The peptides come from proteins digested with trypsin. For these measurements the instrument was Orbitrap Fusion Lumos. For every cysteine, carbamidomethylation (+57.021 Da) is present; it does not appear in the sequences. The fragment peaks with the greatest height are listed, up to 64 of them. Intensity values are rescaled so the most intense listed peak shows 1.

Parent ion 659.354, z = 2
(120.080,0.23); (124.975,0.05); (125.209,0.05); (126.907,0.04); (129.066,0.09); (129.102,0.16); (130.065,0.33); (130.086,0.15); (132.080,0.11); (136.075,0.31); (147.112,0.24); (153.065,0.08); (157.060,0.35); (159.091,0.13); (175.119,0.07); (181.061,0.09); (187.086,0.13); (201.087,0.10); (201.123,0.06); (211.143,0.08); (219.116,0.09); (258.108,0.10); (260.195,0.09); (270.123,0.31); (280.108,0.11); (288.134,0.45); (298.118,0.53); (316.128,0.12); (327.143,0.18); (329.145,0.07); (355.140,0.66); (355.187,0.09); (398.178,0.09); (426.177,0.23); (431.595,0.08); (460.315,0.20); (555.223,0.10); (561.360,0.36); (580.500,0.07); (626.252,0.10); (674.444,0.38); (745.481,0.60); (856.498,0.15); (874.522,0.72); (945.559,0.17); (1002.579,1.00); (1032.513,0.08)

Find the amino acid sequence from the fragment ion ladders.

Neutral mass 1316.693 Da (precursor m/z 659.354, 2+).

In the y series, reading runs from the C-terminus and begins at water plus a proton (19.018):
y1 147.112: +128.094 = K
y2 260.195: +113.083 = L/I
y4 460.315: +200.120 = a gap, perhaps L/I + S, or T + V
y5 561.360: +101.045 = T
y6 674.444: +113.084 = L/I
y7 745.481: +71.037 = A
y8 874.522: +129.041 = E
y9 945.559: +71.037 = A
y10 1002.579: +57.020 = G
What remains between the final y ion and the whole peptide (MH+)? 315.12 = a gap, perhaps E + W

That gives <gap 315.12>GAEALT<gap 200.120>LK; these steps do not settle the rest. L is written for L/I.

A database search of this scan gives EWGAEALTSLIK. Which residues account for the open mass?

315.12 Da is EW, whose residues add up to 315.122.
200.120 Da is SL, whose residues add up to 200.116.
Its calculated mass is 1316.698 Da, and the precursor gives 1316.693.

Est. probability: 0.99
Peak labels:
129.066: internal GA
129.102: y1-H2O+
130.086: y1-NH3+
147.112: y1+
159.091: immonium W
201.087: internal AE
201.123: internal SL
258.108: internal GAE
260.195: y2+
288.134: a2+
298.118: b2-H2O+
316.128: b2+
329.145: internal GAEA
355.140: b3-H2O+
426.177: b4-H2O+
460.315: y4+
555.223: b5-H2O+
561.360: y5+
626.252: b6-H2O+
674.444: y6+
745.481: y7+
874.522: y8+
945.559: y9+
1002.579: y10+